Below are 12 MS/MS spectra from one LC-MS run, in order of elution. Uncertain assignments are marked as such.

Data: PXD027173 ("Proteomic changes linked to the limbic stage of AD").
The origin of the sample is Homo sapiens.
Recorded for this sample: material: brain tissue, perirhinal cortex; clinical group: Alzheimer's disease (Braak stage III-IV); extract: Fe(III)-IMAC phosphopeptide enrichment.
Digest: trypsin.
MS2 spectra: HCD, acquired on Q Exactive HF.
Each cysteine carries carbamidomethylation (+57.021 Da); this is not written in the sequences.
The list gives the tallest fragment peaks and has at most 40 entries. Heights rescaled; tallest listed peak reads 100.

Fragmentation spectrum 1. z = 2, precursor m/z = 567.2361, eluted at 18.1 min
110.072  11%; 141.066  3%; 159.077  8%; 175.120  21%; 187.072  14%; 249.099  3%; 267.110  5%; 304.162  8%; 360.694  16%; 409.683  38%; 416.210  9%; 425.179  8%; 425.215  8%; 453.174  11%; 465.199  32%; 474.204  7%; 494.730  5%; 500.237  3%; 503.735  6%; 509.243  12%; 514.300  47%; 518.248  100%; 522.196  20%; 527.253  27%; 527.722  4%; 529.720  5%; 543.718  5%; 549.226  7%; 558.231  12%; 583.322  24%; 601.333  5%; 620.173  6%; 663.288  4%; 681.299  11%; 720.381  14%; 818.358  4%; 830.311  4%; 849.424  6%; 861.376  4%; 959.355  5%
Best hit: GEEHS(ph)PLER
Confidence in the match: confident
Calculated mass: 1132.4550 Da | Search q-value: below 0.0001 | Source protein: Voltage-dependent L-type calcium channel subunit beta-3 (CACNB3, P54284) | Residues: 389-397 | Taxon: Homo sapiens
Peak labels:
| m/z | ion |
|---|---|
| 110.072 | H immonium |
| 159.077 | a(2) |
| 175.120 | y(1) |
| 187.072 | b(2) |
| 249.099 | int. EH-H2O |
| 267.110 | int. EH |
| 304.162 | y(2) |
| 360.694 | y(6)-H3PO4++ |
| 409.683 | y(6)++ |
| 425.179 | a(4) |
| 425.215 | y(7)-H3PO4++ |
| 453.174 | b(4) |
| 465.199 | y(7)-H2O++ |
| 474.204 | y(7)++ |
| 514.300 | y(4) |
| 518.248 | p-H3PO4++ |
| 522.196 | b(5)-H3PO4 |
| 529.720 | y(8)-H2O++ |
| 558.231 | p-H2O++ |
| 583.322 | y(5)-H3PO4 |
| 620.173 | b(5) |
| 663.288 | y(5)-H2O |
| 681.299 | y(5) |
| 720.381 | y(6)-H3PO4 |
| 818.358 | y(6) |
| 830.311 | b(7) |
| 849.424 | y(7)-H3PO4 |
| 861.376 | b(8)-H3PO4 |
| 959.355 | b(8) |

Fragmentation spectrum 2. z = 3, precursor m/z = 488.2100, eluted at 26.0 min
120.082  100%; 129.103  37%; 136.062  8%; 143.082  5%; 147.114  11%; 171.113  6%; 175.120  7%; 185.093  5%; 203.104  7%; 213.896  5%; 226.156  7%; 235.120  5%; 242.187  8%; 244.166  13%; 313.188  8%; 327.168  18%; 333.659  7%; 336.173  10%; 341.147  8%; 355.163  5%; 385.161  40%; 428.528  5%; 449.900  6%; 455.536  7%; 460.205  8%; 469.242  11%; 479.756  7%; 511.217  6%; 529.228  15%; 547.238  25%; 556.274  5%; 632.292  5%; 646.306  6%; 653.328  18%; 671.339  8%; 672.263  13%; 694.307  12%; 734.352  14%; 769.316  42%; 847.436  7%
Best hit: DKESSFPSKSS(ph)PS
Confidence in the match: likely
Next best: DKESSFPSKS(ph)SPS [unlikely]; DKESSFPS(ph)KSSPS [unlikely]
Too few site-determining ions to place the modification firmly.
Source protein: Sodium-driven chloride bicarbonate exchanger (SLC4A10, Q6U841) | Residues: 1106-1118 | Taxon: Homo sapiens
Peak labels, assuming the first:
| m/z | ion |
|---|---|
| 120.082 | F immonium |
| 185.093 | y(2)-H2O |
| 203.104 | y(2) |
| 313.188 | int. PSK |
| 336.173 | y(7)-H3PO4++ |
| 355.163 | b(3)-H2O |
| 385.161 | y(7)++ |
| 460.205 | b(4) |
| 529.228 | b(5)-H2O |
| 547.238 | b(5) |
| 671.339 | y(7)-H3PO4 |
| 672.263 | y(6) |
| 694.307 | b(6) |
| 769.316 | y(7) |

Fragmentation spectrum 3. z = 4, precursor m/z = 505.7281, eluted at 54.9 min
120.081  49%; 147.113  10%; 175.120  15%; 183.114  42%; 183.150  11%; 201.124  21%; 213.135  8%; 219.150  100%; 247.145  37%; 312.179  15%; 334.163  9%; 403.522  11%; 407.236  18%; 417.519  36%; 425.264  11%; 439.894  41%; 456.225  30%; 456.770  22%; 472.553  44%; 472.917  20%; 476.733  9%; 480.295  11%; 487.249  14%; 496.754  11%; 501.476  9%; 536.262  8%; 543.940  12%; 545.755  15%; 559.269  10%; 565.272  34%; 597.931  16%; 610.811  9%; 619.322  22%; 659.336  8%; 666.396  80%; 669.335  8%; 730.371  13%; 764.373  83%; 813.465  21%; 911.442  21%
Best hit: EVSM(ox)DDHKLS(ph)LDELHR
Confidence in the match: probable
Next best: EVS(ph)M(ox)DDHKLSLDELHR [unlikely]
Too few site-determining ions to place the modification firmly.
Calculated mass: 2018.8769 Da | Source protein: Sodium/potassium-transporting ATPase subunit alpha-1 (ATP1A1, P05023) | Residues: 38-53 | Taxon: Homo sapiens
Peak labels, assuming the first:
| m/z | ion |
|---|---|
| 175.120 | y(1) |
| 201.124 | a(2) |
| 213.135 | y(3)++ |
| 312.179 | y(2) |
| 425.264 | y(3) |
| 501.476 | p-NH3++++ |
| 597.931 | y(14)+++ |
| 669.335 | y(5) |
| 730.371 | y(12)-H3PO4++ |

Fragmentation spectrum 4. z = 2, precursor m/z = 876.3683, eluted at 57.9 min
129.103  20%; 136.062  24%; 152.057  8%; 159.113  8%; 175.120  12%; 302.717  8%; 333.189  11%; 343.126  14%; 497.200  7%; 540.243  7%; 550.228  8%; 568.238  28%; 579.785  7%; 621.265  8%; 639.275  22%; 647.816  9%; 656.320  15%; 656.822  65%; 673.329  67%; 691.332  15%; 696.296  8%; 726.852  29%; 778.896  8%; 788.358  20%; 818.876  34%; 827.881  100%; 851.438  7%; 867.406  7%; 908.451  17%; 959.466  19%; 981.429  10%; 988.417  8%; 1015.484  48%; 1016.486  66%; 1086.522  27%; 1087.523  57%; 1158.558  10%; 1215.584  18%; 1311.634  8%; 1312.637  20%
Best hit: DSAS(ph)PGAAGGLDPQDSAR
Confidence in the match: probable
Next best: DS(ph)ASPGAAGGLDPQDSAR [unlikely]
Too few site-determining ions to place the modification firmly.
Calculated mass: 1750.7159 Da | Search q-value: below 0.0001 | Source protein: Potassium/sodium hyperpolarization-activated cyclic nucleotide-gated channel 2 (HCN2, Q9UL51) | Residues: 865-882 | Taxon: Homo sapiens
Peak labels, assuming the first:
| m/z | ion |
|---|---|
| 175.120 | y(1) |
| 333.189 | y(3) |
| 343.126 | b(4)-H3PO4 |
| 497.200 | b(6)-H3PO4 |
| 568.238 | b(7)-H3PO4 |
| 639.275 | b(8)-H3PO4 |
| 656.320 | y(14)++ |
| 673.329 | y(6) |
| 696.296 | b(9)-H3PO4 |
| 788.358 | y(7) |
| 981.429 | b(12)-H3PO4 |
| 1015.484 | y(10) |
| 1086.522 | y(11) |
| 1311.634 | y(14) |

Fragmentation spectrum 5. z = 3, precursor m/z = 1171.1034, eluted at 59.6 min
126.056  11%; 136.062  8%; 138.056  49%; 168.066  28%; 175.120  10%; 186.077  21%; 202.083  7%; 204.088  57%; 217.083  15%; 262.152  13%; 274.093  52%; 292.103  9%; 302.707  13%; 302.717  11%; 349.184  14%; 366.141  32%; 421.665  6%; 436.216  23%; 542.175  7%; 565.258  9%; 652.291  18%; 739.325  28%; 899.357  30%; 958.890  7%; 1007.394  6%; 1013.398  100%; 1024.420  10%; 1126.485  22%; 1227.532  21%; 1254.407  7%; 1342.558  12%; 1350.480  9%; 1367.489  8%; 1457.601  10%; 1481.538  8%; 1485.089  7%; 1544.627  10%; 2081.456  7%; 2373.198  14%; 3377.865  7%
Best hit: SES(ph)DYSDGDNDSINSTSNSNDTINCSSESSSR
Confidence in the match: possible
Next best: SESDYS(ph)DGDNDSINSTSNSNDTINCSSESSSR [unlikely]; SESDYSDGDNDS(ph)INSTSNSNDTINCSSESSSR [unlikely]
Too few site-determining ions to place the modification firmly.
Source protein: IQ motif and SEC7 domain-containing protein 1 (IQSEC1, Q6DN90) | Residues: 461-492 | Taxon: Homo sapiens
Peak labels, assuming the first:
| m/z | ion |
|---|---|
| 175.120 | y(1) |
| 202.083 | int. NS |
| 217.083 | b(2) |
| 262.152 | y(2) |
| 349.184 | y(3) |
| 436.216 | y(4) |
| 565.258 | y(5) |
| 652.291 | y(6) |
| 739.325 | y(7) |
| 899.357 | y(8) |
| 1013.398 | y(9) |
| 1126.485 | y(10) |
| 1227.532 | y(11) |
| 1254.407 | b(12)-H3PO4 |
| 1342.558 | y(12) |
| 1367.489 | b(13)-H3PO4 |
| 1481.538 | b(14)-H3PO4 |

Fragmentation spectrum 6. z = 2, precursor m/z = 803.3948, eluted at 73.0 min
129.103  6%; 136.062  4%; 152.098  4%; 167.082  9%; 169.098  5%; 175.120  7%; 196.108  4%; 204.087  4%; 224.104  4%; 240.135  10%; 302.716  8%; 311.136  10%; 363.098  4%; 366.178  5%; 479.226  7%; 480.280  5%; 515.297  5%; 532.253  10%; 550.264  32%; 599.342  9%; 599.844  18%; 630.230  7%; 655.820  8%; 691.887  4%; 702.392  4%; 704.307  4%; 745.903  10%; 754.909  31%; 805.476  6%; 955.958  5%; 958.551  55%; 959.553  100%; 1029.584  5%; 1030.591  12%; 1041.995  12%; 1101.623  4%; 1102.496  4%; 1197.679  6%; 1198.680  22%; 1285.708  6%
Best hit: GSPS(ph)PAAPGPPAGPLPR
Confidence in the match: likely
Next best: GS(ph)PSPAAPGPPAGPLPR [unlikely]
Too few site-determining ions to place the modification firmly.
Source protein: Capping protein, Arp2/3 and myosin-I linker protein 2 (CARMIL2, Q6F5E8) | Residues: 990-1006 | Taxon: Homo sapiens
Peak labels, assuming the first:
| m/z | ion |
|---|---|
| 175.120 | y(1) |
| 224.104 | b(3)-H2O |
| 240.135 | int. PAA |
| 311.136 | b(4)-H3PO4 |
| 479.226 | b(6)-H3PO4 |
| 515.297 | y(11)++ |
| 550.264 | b(7)-H3PO4 |
| 599.342 | y(13)++ |
| 630.230 | b(7)-H2O |
| 958.551 | y(10) |
| 1029.584 | y(11) |
| 1197.679 | y(13) |

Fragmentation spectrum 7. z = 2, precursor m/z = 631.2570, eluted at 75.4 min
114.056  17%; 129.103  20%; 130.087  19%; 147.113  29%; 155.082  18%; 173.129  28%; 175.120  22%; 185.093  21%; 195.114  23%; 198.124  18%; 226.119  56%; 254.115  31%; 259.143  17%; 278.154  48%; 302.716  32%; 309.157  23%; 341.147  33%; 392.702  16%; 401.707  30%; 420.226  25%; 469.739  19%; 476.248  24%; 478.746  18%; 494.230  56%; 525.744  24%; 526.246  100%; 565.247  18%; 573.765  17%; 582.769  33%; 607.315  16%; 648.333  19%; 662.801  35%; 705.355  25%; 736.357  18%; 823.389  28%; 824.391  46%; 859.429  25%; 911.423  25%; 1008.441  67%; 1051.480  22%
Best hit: (ac)-AAS(ph)SSEISEMK
Confidence in the match: probable
Next best: (ac)-AASS(ph)SEISEMK [unlikely]
Too few site-determining ions to place the modification firmly.
Calculated mass: 1260.4945 Da | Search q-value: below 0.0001 | Source protein: Proline-rich transmembrane protein 2 (PRRT2, Q7Z6L0) | Residues: 2-12 | Taxon: Homo sapiens
Peak labels, assuming the first:
| m/z | ion |
|---|---|
| 114.056 | b(1) |
| 129.103 | y(1)-H2O |
| 130.087 | y(1)-NH3 |
| 147.113 | y(1) |
| 185.093 | b(2) |
| 254.115 | b(3)-H3PO4 |
| 278.154 | y(2) |
| 341.147 | b(4)-H3PO4 |
| 494.230 | y(4) |
| 525.744 | y(10)-H3PO4++ |
| 607.315 | y(5) |
| 736.357 | y(6) |
| 823.389 | y(7) |

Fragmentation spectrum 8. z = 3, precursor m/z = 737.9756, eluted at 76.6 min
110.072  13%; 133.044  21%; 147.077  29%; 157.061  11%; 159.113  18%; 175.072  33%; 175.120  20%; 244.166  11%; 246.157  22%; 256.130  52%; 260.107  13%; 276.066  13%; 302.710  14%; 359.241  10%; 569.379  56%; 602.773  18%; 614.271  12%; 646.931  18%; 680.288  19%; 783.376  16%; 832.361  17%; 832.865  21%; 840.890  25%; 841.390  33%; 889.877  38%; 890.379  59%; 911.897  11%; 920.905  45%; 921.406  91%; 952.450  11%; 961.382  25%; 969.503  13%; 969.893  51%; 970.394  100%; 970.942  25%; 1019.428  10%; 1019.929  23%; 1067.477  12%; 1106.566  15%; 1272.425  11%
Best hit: SSVCDCDALHDSES(ph)PLLAR
Confidence in the match: probable
Next best: SSVCDCDALHDS(ph)ESPLLAR [unlikely]
Too few site-determining ions to place the modification firmly.
Calculated mass: 2210.8973 Da | Source protein: NUAK family SNF1-like kinase 1 (NUAK1, O60285) | Residues: 312-330 | Taxon: Homo sapiens
Peak labels, assuming the first:
| m/z | ion |
|---|---|
| 110.072 | H immonium |
| 133.044 | C(cam) immonium |
| 147.077 | a(2) |
| 157.061 | b(2)-H2O |
| 175.072 | b(2) |
| 175.120 | y(1) |
| 246.157 | y(2) |
| 256.130 | b(3)-H2O |
| 260.107 | int. VC |
| 276.066 | int. CD |
| 359.241 | y(3) |
| 569.379 | y(5) |
| 602.773 | y(10)++ |
| 646.931 | y(16)+++ |
| 783.376 | y(14)-H3PO4++ |
| 832.361 | y(14)++ |
| 832.865 | y(14)++ M+1 |
| 840.890 | y(15)-H3PO4++ |
| 841.390 | y(15)-H3PO4++ M+1 |
| 889.877 | y(15)++ |
| 890.379 | y(15)++ M+1 |
| 920.905 | y(16)-H3PO4++ |
| 921.406 | y(16)-H3PO4++ M+1 |
| 952.450 | y(8) |
| 961.382 | y(16)-NH3++ |
| 969.503 | y(9)-H3PO4 |
| 969.893 | y(16)++ |
| 970.394 | y(16)++ M+1 |
| 1019.428 | y(17)++ |
| 1019.929 | y(17)++ M+1 |
| 1067.477 | y(9) |
| 1106.566 | y(10)-H3PO4 |

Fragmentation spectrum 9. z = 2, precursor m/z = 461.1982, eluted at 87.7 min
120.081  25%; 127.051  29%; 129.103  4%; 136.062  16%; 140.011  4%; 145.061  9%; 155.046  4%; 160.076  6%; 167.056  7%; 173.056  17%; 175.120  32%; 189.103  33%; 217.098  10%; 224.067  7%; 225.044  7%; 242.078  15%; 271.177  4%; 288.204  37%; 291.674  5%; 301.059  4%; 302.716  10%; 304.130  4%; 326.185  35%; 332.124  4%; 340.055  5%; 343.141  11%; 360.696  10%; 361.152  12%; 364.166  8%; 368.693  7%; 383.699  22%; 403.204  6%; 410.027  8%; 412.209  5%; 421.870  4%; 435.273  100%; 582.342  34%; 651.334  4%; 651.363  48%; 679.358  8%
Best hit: GDS(ph)FFIR
Confidence in the match: confident
Calculated mass: 920.3793 Da | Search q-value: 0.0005 | Source protein: Tight junction protein 2 (TJP2, Q9UDY2) | Residues: 604-610 | Taxon: Homo sapiens
Peak labels:
| m/z | ion |
|---|---|
| 120.081 | F immonium |
| 145.061 | a(2) |
| 155.046 | b(2)-H2O |
| 173.056 | b(2) |
| 175.120 | y(1) |
| 242.078 | b(3)-H3PO4 |
| 271.177 | y(2)-NH3 |
| 288.204 | y(2) |
| 291.674 | y(4)++ |
| 326.185 | y(5)-H3PO4++ |
| 340.055 | b(3) |
| 383.699 | y(6)-H3PO4++ |
| 412.209 | p-H3PO4++ |
| 435.273 | y(3) |
| 582.342 | y(4) |
| 651.363 | y(5)-H3PO4 |

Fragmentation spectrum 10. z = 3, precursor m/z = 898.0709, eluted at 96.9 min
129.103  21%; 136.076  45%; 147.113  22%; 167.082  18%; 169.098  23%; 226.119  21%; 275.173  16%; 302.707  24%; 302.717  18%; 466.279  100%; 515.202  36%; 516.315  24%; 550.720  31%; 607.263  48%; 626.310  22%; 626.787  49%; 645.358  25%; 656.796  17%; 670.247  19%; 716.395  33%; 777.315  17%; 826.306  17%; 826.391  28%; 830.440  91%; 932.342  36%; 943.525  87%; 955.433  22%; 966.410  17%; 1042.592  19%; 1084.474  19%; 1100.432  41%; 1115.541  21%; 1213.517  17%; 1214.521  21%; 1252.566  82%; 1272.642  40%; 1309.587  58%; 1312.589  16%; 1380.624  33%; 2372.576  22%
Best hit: APES(ph)PPSADPALVAGPAEEAECPPPR
Confidence in the match: likely
Next best: APESPPS(ph)ADPALVAGPAEEAECPPPR [unlikely]
Too few site-determining ions to place the modification firmly.
Source protein: DNA-directed RNA polymerase II subunit GRINL1A, isoforms 4/5 (POLR2M, Q6EEV4) | Residues: 7-32 | Taxon: Homo sapiens
Peak labels, assuming the first:
| m/z | ion |
|---|---|
| 169.098 | b(2) |
| 226.119 | int. AGP |
| 466.279 | y(4) |
| 626.310 | y(5) |
| 626.787 | y(11)++ |
| 826.391 | y(7) |
| 932.342 | b(9) |
| 955.433 | y(8) |
| 1084.474 | y(9) |
| 1100.432 | b(11) |
| 1115.541 | b(12)-H3PO4 |
| 1213.517 | b(12) |
| 1214.521 | b(12) M+1 |
| 1252.566 | y(11) |
| 1309.587 | y(12) |
| 1312.589 | b(13) |
| 1380.624 | y(13) |

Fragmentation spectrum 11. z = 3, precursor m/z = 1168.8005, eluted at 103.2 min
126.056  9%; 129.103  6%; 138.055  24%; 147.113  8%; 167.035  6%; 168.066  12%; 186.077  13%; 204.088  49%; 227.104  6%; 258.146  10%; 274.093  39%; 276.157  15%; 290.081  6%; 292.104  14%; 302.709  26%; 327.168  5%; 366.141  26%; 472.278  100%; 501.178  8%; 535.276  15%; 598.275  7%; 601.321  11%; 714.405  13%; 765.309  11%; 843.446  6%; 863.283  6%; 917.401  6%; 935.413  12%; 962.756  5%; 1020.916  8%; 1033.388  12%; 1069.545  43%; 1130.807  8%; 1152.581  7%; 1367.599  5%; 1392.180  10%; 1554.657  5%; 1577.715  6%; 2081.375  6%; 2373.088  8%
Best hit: GPAES(ph)PDEGITTTEGEGECEQT(ph)PEELEPVEK
Confidence in the match: probable
Calculated mass: 3503.3736 Da | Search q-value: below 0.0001 | Source protein: Microtubule-associated protein 1B (MAP1B, P46821) | Residues: 887-917 | Taxon: Homo sapiens
Peak labels:
| m/z | ion |
|---|---|
| 129.103 | y(1)-H2O |
| 147.113 | y(1) |
| 227.104 | int. PE |
| 258.146 | y(2)-H2O |
| 276.157 | y(2) |
| 290.081 | int. EC |
| 472.278 | y(4) |
| 535.276 | y(9)++ |
| 598.275 | int. PEELE |
| 601.321 | y(5) |
| 714.405 | y(6) |
| 765.309 | b(8)-H3PO4 |
| 843.446 | y(7) |
| 863.283 | b(8) |
| 935.413 | b(10)-H3PO4 |
| 1033.388 | b(10) |
| 1069.545 | y(9) |
| 1152.581 | y(10)-H3PO4 |
| 1367.599 | b(14)-H3PO4 |

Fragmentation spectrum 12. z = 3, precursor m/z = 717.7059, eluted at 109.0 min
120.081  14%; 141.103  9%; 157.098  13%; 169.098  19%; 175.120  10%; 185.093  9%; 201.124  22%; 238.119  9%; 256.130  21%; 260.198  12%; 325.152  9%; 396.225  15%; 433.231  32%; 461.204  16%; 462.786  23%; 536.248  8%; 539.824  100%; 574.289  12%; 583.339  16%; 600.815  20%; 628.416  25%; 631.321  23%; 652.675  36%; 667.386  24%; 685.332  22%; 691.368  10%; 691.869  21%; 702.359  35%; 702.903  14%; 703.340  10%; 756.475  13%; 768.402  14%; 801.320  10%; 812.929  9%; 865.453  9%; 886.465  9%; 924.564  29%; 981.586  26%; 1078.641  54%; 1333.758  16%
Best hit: SS(ph)PAPNLAPASPGPAQLQLVR
Confidence in the match: likely
Next best: S(ph)SPAPNLAPASPGPAQLQLVR [unlikely]
Too few site-determining ions to place the modification firmly.
Source protein: KN motif and ankyrin repeat domain-containing protein 3 (KANK3, Q6NY19) | Residues: 167-187 | Taxon: Homo sapiens
Peak labels, assuming the first:
| m/z | ion |
|---|---|
| 141.103 | int. PA-CO |
| 157.098 | int. SP-CO |
| 169.098 | int. PA |
| 175.120 | y(1) |
| 185.093 | int. SP |
| 238.119 | int. PAS-H2O |
| 256.130 | int. PAS |
| 325.152 | b(4)-H3PO4 |
| 396.225 | int. APNL |
| 462.786 | y(8)++ |
| 536.248 | b(6)-H3PO4 |
| 539.824 | y(10)++ |
| 583.339 | y(11)++ |
| 628.416 | y(5) |
| 667.386 | y(13)++ |
| 702.903 | y(14)++ |
| 756.475 | y(6) |
| 801.320 | b(8)-NH3 |
| 924.564 | y(8) |
| 981.586 | y(9) |
| 1078.641 | y(10) |
| 1333.758 | y(13) |